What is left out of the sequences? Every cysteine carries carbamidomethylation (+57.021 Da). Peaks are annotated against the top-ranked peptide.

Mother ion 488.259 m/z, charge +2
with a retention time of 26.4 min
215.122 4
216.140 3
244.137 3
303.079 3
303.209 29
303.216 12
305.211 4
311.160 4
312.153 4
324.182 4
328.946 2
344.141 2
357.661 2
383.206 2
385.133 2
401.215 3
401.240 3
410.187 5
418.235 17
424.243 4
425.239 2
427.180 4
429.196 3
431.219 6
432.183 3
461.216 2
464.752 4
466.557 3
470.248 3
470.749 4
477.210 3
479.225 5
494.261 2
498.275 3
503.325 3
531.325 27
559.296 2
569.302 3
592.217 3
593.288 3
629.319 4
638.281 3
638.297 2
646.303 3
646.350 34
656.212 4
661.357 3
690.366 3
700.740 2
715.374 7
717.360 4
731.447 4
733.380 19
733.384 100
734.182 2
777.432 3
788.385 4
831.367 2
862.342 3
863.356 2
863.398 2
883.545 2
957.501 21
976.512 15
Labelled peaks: 303.216 -> y2 | 312.153 -> b3-H2O | 401.215 -> y3-NH3 | 418.235 -> y3 | 427.180 -> b4-H2O | 531.325 -> y4 | 629.319 -> y5-NH3 | 646.350 -> y5 | 715.374 -> y6-H2O | 733.384 -> y6
Best match: EISDLDKR (0.99)
Modified residues: none; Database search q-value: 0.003; Specificity: one end was not made by the enzyme

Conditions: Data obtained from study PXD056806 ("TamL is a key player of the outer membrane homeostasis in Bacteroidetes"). The sample analysed here came from Flavobacterium johnsoniae. Recorded for this sample: medium: CYE medium. The digestion used trypsin. Tandem mass spectra were obtained on timsTOF Pro.